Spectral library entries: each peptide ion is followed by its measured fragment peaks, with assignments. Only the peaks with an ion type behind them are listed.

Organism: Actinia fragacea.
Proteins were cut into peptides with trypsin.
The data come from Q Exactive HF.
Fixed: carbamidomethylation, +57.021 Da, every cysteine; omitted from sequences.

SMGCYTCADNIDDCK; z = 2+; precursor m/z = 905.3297
pk 129.102 198 (y(1)-H2O); pk 136.075 236 (imm(Y)); pk 191.084 564 (a(2)); pk 218.059 557 (int GC); pk 219.079 374 (b(2))
pk 290.113 173 (y(2)-NH3); pk 307.143 749 (y(2)); pk 422.170 366 (y(3)); pk 537.195 490 (y(4)); pk 650.279 260 (y(5))
pk 764.324 401 (y(6)); pk 879.346 344 (y(7)); pk 950.382 527 (y(8)); pk 1110.418 786 (y(9)); pk 1211.461 1000 (y(10))
pk 1374.522 599 (y(11)); pk 1591.566 212 (y(13))
How sure: 99%